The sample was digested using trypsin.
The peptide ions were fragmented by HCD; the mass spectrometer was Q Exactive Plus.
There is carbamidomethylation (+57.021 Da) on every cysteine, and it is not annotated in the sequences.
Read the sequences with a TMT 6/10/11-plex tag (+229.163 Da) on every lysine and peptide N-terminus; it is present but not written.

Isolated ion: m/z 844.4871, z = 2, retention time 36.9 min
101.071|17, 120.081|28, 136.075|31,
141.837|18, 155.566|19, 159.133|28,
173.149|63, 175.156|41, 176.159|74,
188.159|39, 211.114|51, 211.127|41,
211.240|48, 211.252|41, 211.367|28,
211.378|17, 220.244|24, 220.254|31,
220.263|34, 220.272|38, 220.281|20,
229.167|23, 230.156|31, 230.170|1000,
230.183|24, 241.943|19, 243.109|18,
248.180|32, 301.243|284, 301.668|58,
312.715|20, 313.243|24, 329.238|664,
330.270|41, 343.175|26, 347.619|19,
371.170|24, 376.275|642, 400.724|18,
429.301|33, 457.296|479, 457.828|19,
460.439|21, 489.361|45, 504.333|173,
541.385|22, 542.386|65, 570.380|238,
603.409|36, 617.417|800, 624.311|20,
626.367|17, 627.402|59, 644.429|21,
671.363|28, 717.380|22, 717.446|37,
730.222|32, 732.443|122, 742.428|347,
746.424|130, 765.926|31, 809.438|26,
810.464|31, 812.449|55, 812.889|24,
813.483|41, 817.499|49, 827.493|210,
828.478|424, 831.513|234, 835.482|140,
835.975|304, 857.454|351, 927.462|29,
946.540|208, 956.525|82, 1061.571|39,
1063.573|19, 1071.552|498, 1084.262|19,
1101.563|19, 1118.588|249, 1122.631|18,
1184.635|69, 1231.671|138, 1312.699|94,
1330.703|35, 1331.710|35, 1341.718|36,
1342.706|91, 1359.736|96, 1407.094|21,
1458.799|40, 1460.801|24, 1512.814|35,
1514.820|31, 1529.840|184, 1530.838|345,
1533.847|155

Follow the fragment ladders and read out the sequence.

A precursor at m/z 844.4871 with charge 2+ means a neutral mass of 1686.960 Da.

Reading the y ions from the C-terminus, with water plus a proton (19.018) as the start:
y1 376.275: +357.257 = K(+229.16)
y2 504.333: +128.058 = Q
y3 617.417: +113.084 = L/I
y4 732.443: +115.026 = D
y5 831.513: +99.070 = V
y6 946.540: +115.027 = D
y7 1061.571: +115.031 = D
y8 1118.588: +57.017 = G
y9 1231.671: +113.083 = L/I
y10 1359.736: +128.065 = Q
From: last y ion; to: whole peptide (MH+); difference: 328.23 = V with the terminal +229.16

b series, read from the N-terminus, beginning at a proton (1.007):
b1 329.238: +328.231 = V with the terminal +229.16
b2 457.296: +128.058 = Q
b3 570.380: +113.084 = L/I
b4 627.402: +57.022 = G
b5 742.428: +115.026 = D
b6 857.454: +115.026 = D
b7 956.525: +99.071 = V
b8 1071.552: +115.027 = D
b9 1184.635: +113.083 = L/I
b10 1312.699: +128.064 = Q
Last b -> MH+ - H2O (whole peptide): 357.26 = K(+229.16)

We match the spectrum to VQLGDDVDLQK, calculated mass 1686.956 Da. The masses do not tell L from I, so that choice is not read from the ladders.

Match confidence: 0.99
Ion assignments:
* 101.07 = imm(Q)
* 230.17 = whole tag
* 301.24 = a1
* 329.24 = b1
* 376.28 = y1
* 429.30 = a2
* 457.30 = b2
* 504.33 = y2
* 542.39 = a3
* 570.38 = b3
* 617.42 = y3
* 627.40 = b4
* 671.36 = y10-H2O²⁺
* 732.44 = y4
* 742.43 = b5
* 831.51 = y5
* 835.48 = p-H2O²⁺
* 835.98 = p-NH3²⁺
* 857.45 = b6
* 946.54 = y6
* 956.53 = b7
* 1061.57 = y7
* 1071.55 = b8
* 1101.56 = y8-NH3
* 1118.59 = y8
* 1184.64 = b9
* 1231.67 = y9
* 1312.70 = b10
* 1341.72 = y10-H2O
* 1342.71 = y10-NH3
* 1359.74 = y10